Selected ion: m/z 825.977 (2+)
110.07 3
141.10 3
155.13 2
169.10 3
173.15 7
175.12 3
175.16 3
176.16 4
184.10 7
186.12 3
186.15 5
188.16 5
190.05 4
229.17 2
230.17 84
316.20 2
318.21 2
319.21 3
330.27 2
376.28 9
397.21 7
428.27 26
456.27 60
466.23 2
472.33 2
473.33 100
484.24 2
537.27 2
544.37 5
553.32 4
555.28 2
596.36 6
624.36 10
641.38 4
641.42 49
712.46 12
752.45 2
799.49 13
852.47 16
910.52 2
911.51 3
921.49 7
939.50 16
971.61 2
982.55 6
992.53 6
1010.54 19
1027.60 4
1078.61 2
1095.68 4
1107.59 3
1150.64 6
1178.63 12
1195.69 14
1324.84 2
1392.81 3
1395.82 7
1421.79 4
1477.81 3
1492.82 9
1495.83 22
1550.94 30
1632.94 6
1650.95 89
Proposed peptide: (tmt)-PEPAK(succ)SAPAPK(tmt) (0.90)
Modified residues: a TMT 6/10/11-plex tag on the N-terminus, succinylation on K5 and a TMT 6/10/11-plex tag on K11
Calculated mass: 1649.9394 Da
Explained intensity: 79%
Cleavages seen: 9 of 10
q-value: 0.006
Observed mass: 1649.939 Da
Order taken from the database: P1-E2
What each peak is:
376.28,y1
473.33,y2
544.37,y3
641.42,y4
712.46,y5
799.49,y6
1027.60,y7
1195.69,y9
456.27,b2
553.32,b3
624.36,b4
852.47,b5
939.50,b6
1010.54,b7
1107.59,b8
1178.63,b9
921.49,b6-H2O
992.53,b7-H2O
428.27,a2
596.36,a4
911.51,a6
982.55,a7
1150.64,a9
1650.95,parent
141.10,internal PA-CO
169.10,internal PA
397.21,internal PAK(succ)
484.24,internal PAK(succ)S
555.28,internal PAK(succ)SA
230.17,whole tag

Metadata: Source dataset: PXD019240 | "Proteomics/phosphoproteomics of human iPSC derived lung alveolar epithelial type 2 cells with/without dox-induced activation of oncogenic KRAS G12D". Organism of origin: Homo sapiens. Sample details: strain: iPSC line with NKX2-1 GFP and SFTPC tdTomato reporters; material: iPSC-derived alveolar epithelial type 2 cells; genotype: doxycycline-inducible KRAS G12D in AAVS1; extract: whole proteome; tmt mix: doxycycline vs vehicle. Protease for the digest: trypsin. Acquired on Q Exactive HF-X. Where isotope peaks gave a fragment's charge, it was converted to its singly charged m/z.